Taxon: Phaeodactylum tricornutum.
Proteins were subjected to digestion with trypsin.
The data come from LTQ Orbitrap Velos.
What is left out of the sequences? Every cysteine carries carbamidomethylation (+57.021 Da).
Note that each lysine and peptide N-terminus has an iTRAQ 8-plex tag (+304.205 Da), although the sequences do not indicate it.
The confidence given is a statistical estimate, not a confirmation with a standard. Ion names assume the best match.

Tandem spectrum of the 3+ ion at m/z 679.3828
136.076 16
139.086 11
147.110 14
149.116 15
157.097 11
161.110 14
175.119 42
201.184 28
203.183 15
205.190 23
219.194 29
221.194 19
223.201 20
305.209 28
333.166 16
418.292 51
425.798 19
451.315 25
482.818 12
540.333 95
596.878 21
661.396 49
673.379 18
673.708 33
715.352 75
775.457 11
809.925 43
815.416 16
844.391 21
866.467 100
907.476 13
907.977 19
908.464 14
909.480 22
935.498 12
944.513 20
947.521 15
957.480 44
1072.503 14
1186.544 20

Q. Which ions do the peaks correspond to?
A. {"y1": 175.119, "y5": 715.352, "y6": 844.391, "y7": 957.480, "y8": 1072.503, "y9": 1186.544, "y10(2+)": 809.925, "b1": 418.292, "b2(2+)": 425.798, "b3(2+)": 482.818, "b4(2+)": 540.333, "b5(2+)": 596.878, "b6(2+)": 661.396, "precursor-H2O(3+)": 673.379, "precursor-NH3(3+)": 673.708, "int KNDI": 775.457, "intact tag": 305.209}

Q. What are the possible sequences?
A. IKNDIQ[Deamidated]PWQER (0.99)

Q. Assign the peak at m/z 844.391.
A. What appears at m/z 844.391 is y6, namely the last 6 residues (QPWQER), charge 1+.

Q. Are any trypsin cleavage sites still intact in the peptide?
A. Cleavage was missed after K2, for a total of 1.